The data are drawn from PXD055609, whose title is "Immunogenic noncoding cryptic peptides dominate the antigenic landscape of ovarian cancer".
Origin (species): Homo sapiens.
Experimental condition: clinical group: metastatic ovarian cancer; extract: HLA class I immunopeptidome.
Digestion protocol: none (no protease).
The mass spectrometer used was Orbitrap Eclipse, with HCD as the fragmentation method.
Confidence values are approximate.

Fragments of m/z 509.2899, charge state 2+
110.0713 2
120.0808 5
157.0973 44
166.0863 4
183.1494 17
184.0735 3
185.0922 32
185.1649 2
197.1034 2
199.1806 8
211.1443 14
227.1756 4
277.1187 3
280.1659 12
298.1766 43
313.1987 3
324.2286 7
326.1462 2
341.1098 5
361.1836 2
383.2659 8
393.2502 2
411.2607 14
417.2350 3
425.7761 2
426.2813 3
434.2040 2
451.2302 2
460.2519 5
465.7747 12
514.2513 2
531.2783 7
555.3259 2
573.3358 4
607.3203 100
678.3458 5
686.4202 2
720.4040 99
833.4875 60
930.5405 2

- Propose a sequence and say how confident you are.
  SPLLVGREF (very strong)

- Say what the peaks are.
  {"120.0808": "imm. F", "157.0973": "a2", "166.0863": "y1", "183.1494": "int. PL-CO", "185.0922": "b2", "199.1806": "int. LL-CO", "211.1443": "int. PL", "227.1756": "int. LL", "277.1187": "y2-H2O", "280.1659": "b3-H2O", "298.1766": "b3", "313.1987": "int. VGR", "324.2286": "int. PLL", "383.2659": "a4", "393.2502": "b4-H2O", "411.2607": "b4", "426.2813": "int. LVGR", "434.2040": "y3-NH3", "451.2302": "y3", "465.7747": "y8++", "607.3203": "y5", "720.4040": "y6", "833.4875": "y7", "930.5405": "y8"}